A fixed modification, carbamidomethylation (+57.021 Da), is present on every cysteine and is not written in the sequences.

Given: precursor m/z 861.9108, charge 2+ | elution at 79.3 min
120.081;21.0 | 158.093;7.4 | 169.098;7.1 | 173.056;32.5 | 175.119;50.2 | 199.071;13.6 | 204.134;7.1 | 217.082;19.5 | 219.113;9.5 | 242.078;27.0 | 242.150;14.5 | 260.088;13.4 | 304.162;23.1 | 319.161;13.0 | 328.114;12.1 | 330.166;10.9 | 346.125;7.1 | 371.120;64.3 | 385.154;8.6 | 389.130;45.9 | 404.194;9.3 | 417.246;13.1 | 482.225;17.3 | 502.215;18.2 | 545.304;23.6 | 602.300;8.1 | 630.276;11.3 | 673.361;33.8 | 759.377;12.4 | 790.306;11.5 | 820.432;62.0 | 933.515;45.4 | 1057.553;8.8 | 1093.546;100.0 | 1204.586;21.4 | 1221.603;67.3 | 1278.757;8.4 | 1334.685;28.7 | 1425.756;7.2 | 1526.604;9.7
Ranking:
* [+43.0058]-ESELQCLFQQIER [99%]
Elemental formula: C72H115N21O26S
Precursor mass error: +1.6 ppm
Explained intensity: 86%
Cleavages seen: 12 of 12
Protein: Centrosomal protein of 128 kDa (CEP128, Q6ZU80)
Taxon: Homo sapiens
Residues whose order the peaks leave open: none
Peak identities:
* 120.081 = F immonium
* 158.093 = y1-NH3
* 173.056 = b1
* 175.119 = y1
* 199.071 = internal-SE-H2O
* 217.082 = internal-SE
* 242.078 = b2-H2O
* 242.150 = internal-LQ
* 260.088 = b2
* 304.162 = y2
* 330.166 = internal-SEL
* 371.120 = b3-H2O
* 389.130 = b3
* 404.194 = internal-FQQ
* 417.246 = y3
* 502.215 = b4
* 545.304 = y4
* 602.300 = y9-H2O++
* 630.276 = b5
* 673.361 = y5
* 790.306 = b6
* 820.432 = y6
* 933.515 = y7
* 1093.546 = y8
* 1204.586 = y9-NH3
* 1221.603 = y9
* 1334.685 = y10

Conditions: Taxonomy: Homo sapiens. Proteins were cut into peptides with trypsin. Tandem mass spectra were obtained by HCD.